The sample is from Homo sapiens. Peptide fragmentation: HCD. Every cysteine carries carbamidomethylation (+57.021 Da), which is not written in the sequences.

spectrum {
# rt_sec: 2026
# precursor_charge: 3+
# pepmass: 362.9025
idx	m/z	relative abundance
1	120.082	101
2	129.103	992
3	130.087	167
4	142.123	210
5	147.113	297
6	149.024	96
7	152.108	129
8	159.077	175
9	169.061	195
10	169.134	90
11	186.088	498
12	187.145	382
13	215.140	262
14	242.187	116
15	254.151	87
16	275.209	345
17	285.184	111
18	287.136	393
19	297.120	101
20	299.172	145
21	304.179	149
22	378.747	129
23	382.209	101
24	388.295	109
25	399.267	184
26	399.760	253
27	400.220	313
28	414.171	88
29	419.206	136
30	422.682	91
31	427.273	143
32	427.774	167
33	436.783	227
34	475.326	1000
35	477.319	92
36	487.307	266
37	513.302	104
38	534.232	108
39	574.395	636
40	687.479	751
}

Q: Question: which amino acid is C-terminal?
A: K = lysine.

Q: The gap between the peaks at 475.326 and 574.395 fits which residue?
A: The match is valine (V): gap 99.069, residue mass 99.068.

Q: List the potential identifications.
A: LTGQLVSLKK
How sure: high
Other possibilities: none in contention

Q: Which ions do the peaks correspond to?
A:
147.113: y1
275.209: y2
388.295: y3
475.326: y4
574.395: y5
687.479: y6
436.783: y8++
487.307: y9++
215.140: b2
400.220: b4
513.302: b5
129.103: y1-H2O
130.087: y1-NH3
399.267: y7-H2O++
399.760: y7-NH3++
427.774: y8-H2O++
254.151: b3-H2O
382.209: b4-H2O
187.145: a2
159.077: int(TG)
186.088: int(GQ)
242.187: int(LK)
287.136: int(TGQ)
299.172: int(GQL)

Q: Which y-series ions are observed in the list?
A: y1, y2, y3, y4, y5, y6, y8 and y9.

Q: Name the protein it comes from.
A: KICSTOR complex protein ITFG2 (ITFG2, Q969R8), residues 167 to 176.

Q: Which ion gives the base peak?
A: m/z 475.326 is labelled y4, which refers to the last 4 residues (SLKK), charge 1+.

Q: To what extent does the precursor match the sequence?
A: Calculation gives m/z 362.9009, hence an error of +4.4 ppm.